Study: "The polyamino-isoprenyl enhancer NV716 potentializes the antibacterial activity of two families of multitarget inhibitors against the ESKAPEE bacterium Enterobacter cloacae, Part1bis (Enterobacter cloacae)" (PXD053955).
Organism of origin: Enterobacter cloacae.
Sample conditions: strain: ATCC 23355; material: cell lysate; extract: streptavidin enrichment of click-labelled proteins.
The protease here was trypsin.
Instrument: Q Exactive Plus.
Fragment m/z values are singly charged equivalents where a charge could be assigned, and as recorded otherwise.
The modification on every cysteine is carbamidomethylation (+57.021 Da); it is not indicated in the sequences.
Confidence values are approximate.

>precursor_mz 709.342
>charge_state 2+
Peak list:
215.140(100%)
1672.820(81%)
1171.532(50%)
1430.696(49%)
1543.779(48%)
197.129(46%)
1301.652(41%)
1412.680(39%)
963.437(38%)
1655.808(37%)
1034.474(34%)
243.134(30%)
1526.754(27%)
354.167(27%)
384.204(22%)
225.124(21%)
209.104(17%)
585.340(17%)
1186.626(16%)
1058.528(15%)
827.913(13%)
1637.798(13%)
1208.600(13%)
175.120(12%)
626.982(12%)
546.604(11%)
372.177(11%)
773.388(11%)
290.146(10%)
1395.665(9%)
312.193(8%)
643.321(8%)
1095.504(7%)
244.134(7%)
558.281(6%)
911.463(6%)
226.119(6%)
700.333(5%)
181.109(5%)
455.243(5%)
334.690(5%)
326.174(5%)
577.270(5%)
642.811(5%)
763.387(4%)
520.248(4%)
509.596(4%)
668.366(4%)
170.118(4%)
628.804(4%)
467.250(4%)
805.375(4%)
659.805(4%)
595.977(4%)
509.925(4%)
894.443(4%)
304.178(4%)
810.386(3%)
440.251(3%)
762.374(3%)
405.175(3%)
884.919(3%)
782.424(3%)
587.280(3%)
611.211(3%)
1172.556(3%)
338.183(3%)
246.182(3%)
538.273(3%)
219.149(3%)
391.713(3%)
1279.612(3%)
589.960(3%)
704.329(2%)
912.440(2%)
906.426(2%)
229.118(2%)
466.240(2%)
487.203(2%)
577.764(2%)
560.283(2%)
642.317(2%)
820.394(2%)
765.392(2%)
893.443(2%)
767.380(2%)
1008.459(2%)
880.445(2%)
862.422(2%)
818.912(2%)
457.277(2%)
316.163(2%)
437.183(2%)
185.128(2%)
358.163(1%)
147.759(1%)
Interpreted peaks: 175.120 (y1), 290.146 (y2), 405.175 (y3), 704.329 (y6), 805.375 (y7), 906.426 (y8), 963.437 (y9), 1034.474 (y10), 1171.532 (y11), 659.805 (y12++), 384.204 (b3), 455.243 (b4), 577.270 (y11-H2O++), 577.764 (y11-NH3++), 219.149 (a2), 700.333 (p-H2O++)
Possible sequences: {"VFHAGTTLADDDR": "secure"}
Modifications: none
Molecular formula: C60H92N18O22
Explained intensity: 18%
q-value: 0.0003
Protein: Phosphoribosylamine--glycine ligase (purD, A0A7H8UAF3)
Residues: 364-376
Observed mass: 1416.669 Da